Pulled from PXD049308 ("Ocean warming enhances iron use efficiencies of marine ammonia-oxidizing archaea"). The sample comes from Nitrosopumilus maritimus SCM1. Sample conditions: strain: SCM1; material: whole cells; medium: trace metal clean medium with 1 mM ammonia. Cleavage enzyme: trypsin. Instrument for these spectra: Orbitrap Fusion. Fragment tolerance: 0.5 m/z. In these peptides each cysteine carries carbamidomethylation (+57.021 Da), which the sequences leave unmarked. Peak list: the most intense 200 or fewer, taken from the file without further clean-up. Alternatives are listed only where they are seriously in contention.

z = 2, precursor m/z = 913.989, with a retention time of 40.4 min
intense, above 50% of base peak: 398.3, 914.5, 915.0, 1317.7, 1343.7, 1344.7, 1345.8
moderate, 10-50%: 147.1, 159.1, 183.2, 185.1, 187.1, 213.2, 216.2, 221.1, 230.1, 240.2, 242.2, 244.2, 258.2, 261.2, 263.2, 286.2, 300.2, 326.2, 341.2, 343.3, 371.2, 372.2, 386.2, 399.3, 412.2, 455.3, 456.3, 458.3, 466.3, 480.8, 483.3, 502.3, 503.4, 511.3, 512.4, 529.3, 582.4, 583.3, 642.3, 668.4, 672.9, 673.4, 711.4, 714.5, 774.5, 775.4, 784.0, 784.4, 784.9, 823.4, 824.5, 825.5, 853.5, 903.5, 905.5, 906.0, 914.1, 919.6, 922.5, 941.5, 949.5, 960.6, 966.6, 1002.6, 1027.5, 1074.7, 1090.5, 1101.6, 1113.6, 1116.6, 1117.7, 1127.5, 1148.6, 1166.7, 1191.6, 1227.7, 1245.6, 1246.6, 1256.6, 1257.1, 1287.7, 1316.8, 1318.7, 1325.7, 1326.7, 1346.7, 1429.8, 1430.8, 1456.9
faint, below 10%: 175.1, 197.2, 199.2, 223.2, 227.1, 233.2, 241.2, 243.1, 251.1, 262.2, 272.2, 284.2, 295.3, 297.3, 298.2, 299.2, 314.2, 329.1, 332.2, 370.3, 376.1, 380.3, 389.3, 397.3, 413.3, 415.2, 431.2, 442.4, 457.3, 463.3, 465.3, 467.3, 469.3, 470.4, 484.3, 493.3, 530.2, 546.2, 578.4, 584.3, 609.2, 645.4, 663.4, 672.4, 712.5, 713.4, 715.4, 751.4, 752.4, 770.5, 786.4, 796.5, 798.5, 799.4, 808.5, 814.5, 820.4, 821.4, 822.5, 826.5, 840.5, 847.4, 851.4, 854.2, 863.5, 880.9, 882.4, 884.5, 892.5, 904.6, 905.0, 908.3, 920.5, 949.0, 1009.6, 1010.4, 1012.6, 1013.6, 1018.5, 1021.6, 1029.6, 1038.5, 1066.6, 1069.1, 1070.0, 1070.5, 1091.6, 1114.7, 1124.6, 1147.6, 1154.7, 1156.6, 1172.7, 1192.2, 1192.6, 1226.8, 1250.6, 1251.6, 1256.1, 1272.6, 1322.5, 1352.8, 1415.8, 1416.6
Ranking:
#1 FLHIAESAEDLVLQNK (prob. 99%)
Modifications: none; Molecular formula: C82H131N21O26; Calculated mass: 1825.9574 Da; Bond coverage: 10 of 15; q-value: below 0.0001; Source protein: Vinylacetyl-CoA Delta-isomerase (Nmar_0207, A9A1Y2); Protein's organism: Nitrosopumilus maritimus
Matched peaks:
y1+: 147.1
a2+: 233.2
y2+ or b2+: 261.2
a3+: 370.3
y3-H2O+: 371.2
b3-H2O+: 380.3
y3+: 389.3
b3+: 398.3
b3+ isotope: 399.3
a4+: 483.3
b4-H2O+: 493.3
y4+: 502.3
b4+: 511.3
b5+: 582.4
b6+: 711.4
b6+ isotope: 712.5
y6+: 714.5
a7+: 770.5
y14++ or b14++: 784.0
b7+: 798.5
precursor-H2O++: 905.0
y9+: 1029.6
b10+: 1113.6
b10+ isotope: 1114.7
y10+: 1116.6
b11+: 1226.8
y11+: 1245.6
y11+ isotope: 1246.6
y12+: 1316.8
b12+: 1325.7
y13+: 1429.8
y13+ isotope: 1430.8